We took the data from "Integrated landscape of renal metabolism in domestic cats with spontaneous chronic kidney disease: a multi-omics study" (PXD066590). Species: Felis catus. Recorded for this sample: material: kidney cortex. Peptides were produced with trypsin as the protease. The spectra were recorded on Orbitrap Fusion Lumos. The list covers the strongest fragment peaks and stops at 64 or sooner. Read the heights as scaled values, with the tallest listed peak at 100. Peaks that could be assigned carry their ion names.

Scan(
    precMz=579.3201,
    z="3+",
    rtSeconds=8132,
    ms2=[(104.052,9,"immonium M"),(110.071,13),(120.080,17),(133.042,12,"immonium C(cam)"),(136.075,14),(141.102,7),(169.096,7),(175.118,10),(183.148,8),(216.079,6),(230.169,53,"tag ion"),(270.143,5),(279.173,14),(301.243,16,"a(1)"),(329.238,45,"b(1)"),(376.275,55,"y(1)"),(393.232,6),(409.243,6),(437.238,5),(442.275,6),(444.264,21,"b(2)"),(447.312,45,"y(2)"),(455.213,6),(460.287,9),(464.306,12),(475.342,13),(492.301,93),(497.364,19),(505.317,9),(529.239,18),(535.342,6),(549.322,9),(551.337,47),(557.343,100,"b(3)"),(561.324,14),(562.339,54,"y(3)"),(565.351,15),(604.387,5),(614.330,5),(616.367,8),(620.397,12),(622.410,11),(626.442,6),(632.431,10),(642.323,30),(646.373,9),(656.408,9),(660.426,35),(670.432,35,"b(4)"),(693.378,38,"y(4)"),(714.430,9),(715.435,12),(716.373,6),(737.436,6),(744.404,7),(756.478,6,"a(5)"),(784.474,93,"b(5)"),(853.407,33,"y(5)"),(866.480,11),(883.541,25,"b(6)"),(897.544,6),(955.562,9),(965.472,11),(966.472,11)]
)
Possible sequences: {"[TMT6plex]-VDLLNVC[Carbamidomethyl]MDAK[TMT6plex]": "99%"}
Precursor mass error: -1.7 ppm
Bond coverage: 10 of 10
From protein: Folate receptor-like domain-containing protein (FOLR1, A0ABI8A8H4)
Order not shown by the fragments: none